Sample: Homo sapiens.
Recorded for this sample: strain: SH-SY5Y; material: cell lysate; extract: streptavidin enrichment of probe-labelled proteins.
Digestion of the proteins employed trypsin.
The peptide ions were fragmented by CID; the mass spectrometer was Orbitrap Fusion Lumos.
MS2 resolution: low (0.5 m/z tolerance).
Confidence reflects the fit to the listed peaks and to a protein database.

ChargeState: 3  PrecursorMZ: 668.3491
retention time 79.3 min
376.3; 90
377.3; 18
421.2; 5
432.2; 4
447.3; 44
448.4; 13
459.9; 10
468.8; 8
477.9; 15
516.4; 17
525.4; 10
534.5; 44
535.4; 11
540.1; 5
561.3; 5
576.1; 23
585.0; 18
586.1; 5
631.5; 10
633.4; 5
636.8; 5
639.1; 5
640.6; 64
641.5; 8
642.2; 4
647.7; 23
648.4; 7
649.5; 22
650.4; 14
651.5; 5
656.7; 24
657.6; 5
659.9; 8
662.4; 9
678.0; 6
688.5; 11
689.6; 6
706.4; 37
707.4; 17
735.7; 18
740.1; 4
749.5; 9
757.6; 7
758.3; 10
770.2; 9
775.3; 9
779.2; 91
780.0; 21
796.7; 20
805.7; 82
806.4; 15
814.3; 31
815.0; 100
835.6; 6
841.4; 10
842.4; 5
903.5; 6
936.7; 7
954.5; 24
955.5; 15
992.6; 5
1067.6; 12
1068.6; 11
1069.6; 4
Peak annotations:
b14^2	779.2
y1	376.3
y2	447.3
b9^2 or y3	534.5
y5	706.4
b15^2	814.3
b8	954.5
b11^2 or y4	649.5
y1 M+1	377.3
b10^2	585.0
y5 M+1	707.4
y3-18 or y8-18^2	516.4
b8^2	477.9
b8 M+1	955.5
y2 M+1	448.4
b9	1067.6
y8^2 or b9-18^2	525.4
b7	841.4
parent-18^3	662.4
y7^2 or b8-18^2	468.8
b12^2	678.0
y6	835.6
b7^2	421.2
b7 M+1	842.4
Peptide matches:
1. HSLEC(cam)TLILTEGDSAK(tmt) [secure]
PTMs: carbamidomethylation on C5 and a TMT 6/10/11-plex tag on K16
Chemical formula: C82[13C]4H144N21[15N]O30S
Theoretical neutral mass: 2002.0244 Da
Bond coverage: 8 of 15
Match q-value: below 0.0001
From protein: DNA topoisomerase 2-beta (TOP2B, Q02880)
Protein positions: 472-487
Organism: Homo sapiens
Precursor neutral mass: 2002.025 Da